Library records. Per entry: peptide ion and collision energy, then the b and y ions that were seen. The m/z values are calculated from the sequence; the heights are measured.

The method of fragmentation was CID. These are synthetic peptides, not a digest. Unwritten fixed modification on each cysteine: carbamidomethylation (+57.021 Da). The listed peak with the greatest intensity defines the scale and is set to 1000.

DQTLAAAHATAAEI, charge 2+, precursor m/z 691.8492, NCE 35
[1251.596,25] b(13)
[1139.605,20] y(12)
[1122.554,393] b(12)
[1051.517,258] b(11)
[1038.558,24] y(11)
[980.480,201] b(10)
[925.474,71] y(10)
[879.432,45] b(9)
[854.437,54] y(9)
[808.395,19] b(8)
[783.400,42] y(8)
[712.362,27] y(7)
[671.336,23] b(7)
[634.336,22] y(13)++
[626.302,1000] b(13)++
[600.299,36] b(6)
[575.304,22] y(6)
[570.306,27] y(12)++
[561.781,254] b(12)++
[529.262,41] b(5)
[526.262,69] b(11)++
[519.783,14] y(11)++
[504.266,19] y(5)
[463.241,15] y(10)++
[458.225,14] b(4)
[440.220,54] b(9)++
[403.219,40] y(4)
[392.203,5] y(8)++
[345.140,22] b(3)
[332.182,69] y(3)
[261.145,58] y(2)
[244.093,21] b(2)

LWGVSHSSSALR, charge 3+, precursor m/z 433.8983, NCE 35
[1012.485,1] b(10)
[943.496,1] y(9)
[854.416,1] b(8)
[844.427,2] y(8)
[767.383,1] b(7)
[757.395,1] y(7)
[680.352,1] b(6)
[620.336,13] y(6)
[593.802,112] y(11)++
[563.288,1] b(11)++
[543.293,5] b(5)
[533.304,9] y(5)
[506.746,1] b(10)++
[500.762,1000] y(10)++
[472.251,17] y(9)++
[471.227,2] b(9)++
[456.261,5] b(4)
[446.272,7] y(4)
[427.711,54] b(8)++
[422.717,32] y(8)++
[379.201,19] y(7)++
[359.240,3] y(3)
[357.192,9] b(3)
[340.679,10] b(6)++
[310.672,3] y(6)++
[300.171,179] b(2)
[288.203,2] y(2)
[267.156,1] y(5)++
[223.640,1] y(4)++
[180.124,1] y(3)++
[175.119,3] y(1)

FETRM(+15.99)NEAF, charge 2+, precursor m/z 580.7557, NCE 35
[1013.436,6] y(8)
[995.425,132] b(8)
[924.388,184] b(7)
[884.393,118] y(7)
[795.345,31] b(6)
[783.345,19] y(6)
[681.302,23] b(5)
[627.244,13] y(5)
[534.267,22] b(4)
[507.221,31] y(8)++
[498.216,1000] b(8)++
[480.209,26] y(4)
[462.698,111] b(7)++
[442.700,7] y(7)++
[398.176,17] b(6)++
[392.176,4] y(6)++
[378.166,14] b(3)
[366.166,7] y(3)
[341.155,1] b(5)++
[277.118,79] b(2)
[267.637,1] b(4)++
[237.123,80] y(2)
[166.086,22] y(1)

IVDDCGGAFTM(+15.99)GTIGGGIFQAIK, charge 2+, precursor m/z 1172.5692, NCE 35
[1901.925,15] y(19)
[1885.846,34] b(19)
[1741.894,114] y(18)
[1738.777,96] b(18)
[1684.873,84] y(17)
[1627.851,92] y(16)
[1625.693,32] b(17)
[1568.672,28] b(16)
[1556.814,395] y(15)
[1511.651,58] b(15)
[1454.629,207] b(14)
[1409.746,489] y(14)
[1341.545,73] b(13)
[1308.698,276] y(13)
[1240.497,24] b(12)
[1183.476,29] b(11)
[1161.663,329] y(12)
[1116.027,25] y(22)++
[1104.641,89] y(11)
[1066.493,80] y(21)++
[1036.440,116] b(10)
[1008.979,76] y(20)++
[1003.594,270] y(10)
[951.466,99] y(19)++
[935.393,116] b(9)
[890.509,1000] y(9)
[871.451,25] y(18)++
[842.940,9] y(17)++
[833.488,175] y(8)
[814.429,8] y(16)++
[788.324,102] b(8)
[776.466,94] y(7)
[719.445,30] y(6)
[717.287,20] b(7)
[705.376,24] y(14)++
[660.266,28] b(6)
[606.361,150] y(5)
[603.244,23] b(5)
[581.335,9] y(12)++
[459.293,49] y(4)
[443.214,19] b(4)
[331.234,9] y(3)

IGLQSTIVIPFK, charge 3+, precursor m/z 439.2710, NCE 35
[925.572,5] b(9)
[904.550,2] y(8)
[817.518,1] y(7)
[812.488,98] b(8)
[716.471,126] y(6)
[713.419,176] b(7)
[603.386,939] y(5)
[600.335,146] b(6)
[573.350,21] y(10)++
[516.808,22] y(9)++
[504.318,682] y(4)
[499.287,21] b(5)
[412.255,65] b(4)
[409.263,35] y(7)++
[391.234,1000] y(3)
[358.739,162] y(6)++
[302.197,616] y(5)++
[294.181,17] y(2)
[284.197,17] b(3)
[252.663,146] y(4)++
[196.121,33] y(3)++
[171.113,19] b(2)
[147.113,9] y(1)

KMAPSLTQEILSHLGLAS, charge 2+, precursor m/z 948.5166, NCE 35
[1767.931,11] y(17)
[1719.946,1] b(16)
[1636.891,33] y(16)
[1606.862,4] b(15)
[1565.853,127] y(15)
[1549.841,13] b(14)
[1468.801,10] y(14)
[1436.757,70] b(13)
[1381.769,18] y(13)
[1299.698,63] b(12)
[1268.684,61] y(12)
[1212.666,124] b(11)
[1167.637,25] y(11)
[1099.582,75] b(10)
[1039.578,35] y(10)
[986.498,41] b(9)
[910.536,59] y(9)
[895.995,1000] b(17)++
[884.469,22] y(17)++
[860.477,670] b(16)++
[857.455,44] b(8)
[818.949,65] y(16)++
[803.935,268] b(15)++
[797.452,79] y(8)
[783.430,48] y(15)++
[775.424,156] b(14)++
[729.396,34] b(7)
[718.882,51] b(13)++
[691.388,7] y(13)++
[684.367,83] y(7)
[650.352,7] b(12)++
[628.349,36] b(6)
[597.336,59] y(6)
[584.322,5] y(11)++
[550.294,7] b(10)++
[520.293,2] y(10)++
[515.265,9] b(5)
[460.277,21] y(5)
[428.233,3] b(4)
[347.193,1] y(4)
[331.180,29] b(3)
[290.171,3] y(3)

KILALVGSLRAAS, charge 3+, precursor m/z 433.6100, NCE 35
[944.552,1] y(10)
[782.513,11] b(8)
[760.431,4] y(8)
[695.481,43] b(7)
[661.363,167] y(7)
[638.460,231] b(6)
[604.341,80] y(6)
[597.390,1000] b(12)++
[561.872,179] b(11)++
[539.392,484] b(5)
[529.322,5] y(11)++
[526.353,117] b(10)++
[517.309,66] y(5)
[472.780,4] y(10)++
[448.302,47] b(9)++
[437.261,1] y(9)++
[426.307,39] b(4)
[404.225,93] y(4)
[391.760,71] b(8)++
[380.719,85] y(8)++
[355.270,10] b(3)
[348.244,143] b(7)++
[331.185,215] y(7)++
[319.734,225] b(6)++
[302.674,52] y(6)++
[270.199,15] b(5)++
[259.158,11] y(5)++
[248.124,10] y(3)
[242.186,2] b(2)
[177.087,9] y(2)

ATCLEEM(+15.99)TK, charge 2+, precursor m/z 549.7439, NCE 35
[1027.443,2] y(8)
[952.375,413] b(8)
[926.396,333] y(7)
[851.327,64] b(7)
[766.365,423] y(6)
[704.292,44] b(6)
[653.281,433] y(5)
[575.249,124] b(5)
[524.238,289] y(4)
[514.225,312] y(8)++
[463.702,1000] y(7)++
[446.207,156] b(4)
[395.196,104] y(3)
[333.123,138] b(3)
[327.144,17] y(5)++
[248.160,36] y(2)
[173.092,33] b(2)

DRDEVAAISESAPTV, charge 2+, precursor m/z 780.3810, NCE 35
[1442.676,1] b(14)
[1288.627,5] y(13)
[1244.575,884] b(12)
[1173.600,96] y(12)
[1173.538,96] b(11)
[1086.506,127] b(10)
[1044.557,16] y(11)
[957.464,77] b(9)
[945.489,88] y(10)
[874.452,64] y(9)
[870.432,1000] b(8)
[803.415,131] y(8)
[757.348,236] b(7)
[722.868,16] y(14)++
[721.842,90] b(14)++
[690.330,691] y(7)
[686.310,100] b(6)
[671.318,24] b(13)++
[622.791,11] b(12)++
[615.273,128] b(5)
[603.298,38] y(6)
[587.273,12] b(11)++
[543.757,7] b(10)++
[516.205,23] b(4)
[479.235,4] b(9)++
[474.256,45] y(5)
[435.719,6] b(8)++
[387.224,46] y(4)
[387.162,46] b(3)
[379.177,1] b(7)++
[316.187,472] y(3)
[272.135,3] b(2)
[219.134,2] y(2)

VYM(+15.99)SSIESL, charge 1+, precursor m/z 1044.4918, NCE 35
[945.423,22] y(8)
[913.397,854] b(8)
[826.365,1000] b(7)
[782.360,241] y(7)
[697.323,576] b(6)
[635.325,163] y(6)
[584.238,227] b(5)
[548.293,137] y(5)
[497.206,140] b(4)
[461.261,32] y(4)
[410.174,119] b(3)
[348.177,2] y(3)

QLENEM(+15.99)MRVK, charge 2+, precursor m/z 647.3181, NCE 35
[1165.570,83] y(9)
[1147.523,109] b(9)
[1052.486,215] y(8)
[1048.455,57] b(8)
[923.444,309] y(7)
[892.354,75] b(7)
[809.401,97] y(6)
[761.313,8] b(6)
[680.358,139] y(5)
[614.278,265] b(5)
[583.289,1000] y(9)++
[574.265,479] b(9)++
[533.323,354] y(4)
[526.747,178] y(8)++
[524.731,263] b(8)++
[485.235,83] b(4)
[462.225,464] y(7)++
[405.204,156] y(6)++
[402.282,146] y(3)
[371.193,192] b(3)
[246.181,75] y(2)
[242.150,113] b(2)

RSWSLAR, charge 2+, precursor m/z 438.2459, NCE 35
[719.383,374] y(6)
[701.373,632] b(6)
[632.352,249] y(5)
[630.336,288] b(5)
[517.252,77] b(4)
[446.272,74] y(4)
[430.220,1000] b(3)
[360.195,13] y(6)++
[359.240,27] y(3)
[351.190,17] b(6)++
[316.679,17] y(5)++
[315.672,19] b(5)++
[259.130,16] b(4)++
[246.156,32] y(2)
[244.140,44] b(2)
[175.119,365] y(1)

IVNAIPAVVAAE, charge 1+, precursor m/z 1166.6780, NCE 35
[1053.594,1] y(11)
[1019.625,1000] b(11)
[954.525,40] y(10)
[948.588,547] b(10)
[877.551,413] b(9)
[840.483,13] y(9)
[778.482,221] b(8)
[769.445,40] y(8)
[679.414,32] b(7)
[656.361,745] y(7)
[608.377,11] b(6)
[559.309,1] y(6)
[511.324,74] b(5)
[488.271,5] y(5)
[398.240,27] b(4)
[389.203,7] y(4)
[327.203,1] b(3)

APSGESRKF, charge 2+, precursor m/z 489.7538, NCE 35
[907.463,8] y(8)
[813.421,15] b(8)
[810.410,288] y(7)
[723.378,151] y(6)
[685.326,28] b(7)
[666.357,41] y(5)
[537.314,131] y(4)
[529.225,4] b(6)
[454.235,1000] y(8)++
[450.282,19] y(3)
[442.193,49] b(5)
[407.214,267] b(8)++
[405.709,338] y(7)++
[362.193,31] y(6)++
[343.167,5] b(7)++
[333.682,5] y(5)++
[313.151,15] b(4)
[294.181,18] y(2)
[269.161,1] y(4)++
[256.129,36] b(3)
[169.097,51] b(2)
[166.086,7] y(1)